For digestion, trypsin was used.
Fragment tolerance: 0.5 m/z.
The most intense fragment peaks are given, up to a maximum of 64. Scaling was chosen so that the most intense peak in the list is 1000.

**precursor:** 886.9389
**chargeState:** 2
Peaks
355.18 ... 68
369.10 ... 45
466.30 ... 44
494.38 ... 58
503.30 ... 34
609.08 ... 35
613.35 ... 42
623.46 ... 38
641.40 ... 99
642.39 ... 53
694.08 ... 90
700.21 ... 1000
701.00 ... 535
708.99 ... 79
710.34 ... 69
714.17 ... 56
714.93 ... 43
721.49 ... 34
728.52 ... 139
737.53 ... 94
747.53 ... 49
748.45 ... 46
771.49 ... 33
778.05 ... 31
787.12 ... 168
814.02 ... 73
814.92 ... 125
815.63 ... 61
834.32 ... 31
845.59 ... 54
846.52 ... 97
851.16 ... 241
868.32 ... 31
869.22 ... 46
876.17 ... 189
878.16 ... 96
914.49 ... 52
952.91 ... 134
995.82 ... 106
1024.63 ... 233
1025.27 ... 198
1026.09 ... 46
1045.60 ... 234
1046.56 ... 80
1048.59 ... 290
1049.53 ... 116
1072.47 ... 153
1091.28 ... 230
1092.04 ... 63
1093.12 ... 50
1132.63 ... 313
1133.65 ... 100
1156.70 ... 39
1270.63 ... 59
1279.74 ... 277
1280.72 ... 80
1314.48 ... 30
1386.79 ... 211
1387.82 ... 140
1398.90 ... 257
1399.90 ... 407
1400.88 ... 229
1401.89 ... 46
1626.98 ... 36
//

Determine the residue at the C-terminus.
Residue: lysine (K).

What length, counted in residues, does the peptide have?
It contains 17 residues.

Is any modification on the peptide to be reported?
No reportable modification.

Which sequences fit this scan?
SIVGHFSPNSEDATALK
Reliability: near certain
Other candidates: none found

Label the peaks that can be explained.
a5 = 466.30, b5 = 494.38, y5 = 503.30, a6 = 613.35, b6-H2O = 623.46, b6 = 641.40, b6 M+1 = 642.39, y13-H2O 2+ = 700.21, y13 2+ = 708.99, b7-H2O = 710.34, b7 = 728.52, y14 2+ = 737.53, y7 = 747.53, y15-H2O 2+ = 778.05, y15 2+ = 787.12, parent-H2O 2+ = 878.16, y10 = 1045.60, y10 M+1 = 1046.56, y11 = 1132.63, y11 M+1 = 1133.65, b12 = 1270.63, y12 = 1279.74, y12 M+1 = 1280.72, b16 = 1626.98

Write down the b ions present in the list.
b5, b6, b7, b12 and b16.

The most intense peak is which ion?
The annotation at m/z 700.21 is y13-H2O 2+, which stands for the last 13 residues (HFSPNSEDATALK), charge 2+ after loss of water.

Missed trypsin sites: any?
No, none.